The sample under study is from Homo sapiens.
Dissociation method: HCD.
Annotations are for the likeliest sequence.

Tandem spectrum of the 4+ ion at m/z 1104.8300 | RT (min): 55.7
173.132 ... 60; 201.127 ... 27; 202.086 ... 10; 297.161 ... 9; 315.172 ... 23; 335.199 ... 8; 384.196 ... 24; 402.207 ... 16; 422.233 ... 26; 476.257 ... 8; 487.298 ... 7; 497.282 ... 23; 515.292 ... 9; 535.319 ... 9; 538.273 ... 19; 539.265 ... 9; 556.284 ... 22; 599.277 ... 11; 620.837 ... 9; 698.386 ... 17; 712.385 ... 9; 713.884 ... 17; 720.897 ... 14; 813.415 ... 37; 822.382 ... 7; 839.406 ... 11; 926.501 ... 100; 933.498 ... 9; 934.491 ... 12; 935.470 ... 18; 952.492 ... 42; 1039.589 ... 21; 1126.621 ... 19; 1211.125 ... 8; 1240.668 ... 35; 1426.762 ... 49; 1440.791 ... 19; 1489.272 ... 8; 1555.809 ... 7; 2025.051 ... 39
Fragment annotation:
* 335.199 = y3 +TSK
* 422.233 = y4 +S
* 535.319 = y5 +I
* 698.386 = y6 +Y
* 813.415 = y7 +D
* 926.501 = y8 +L
* 1039.589 = y9 +I
* 1126.621 = y10 +S
* 1240.668 = y11 +N
* 620.837 = y11++
* 1440.791 = y13 +SI
* 720.897 = y13++
* 712.385 = y13-NH3++
* 297.161 = int(SIN-H2O)
* 315.172 = int(SIN)
* 402.207 = int(SINS)
Candidates, best first: {"EMMNRYKQLLTYIRSAVTRNYSEKSINSILDYISTSK": 0.60, "something unlisted": 0.40}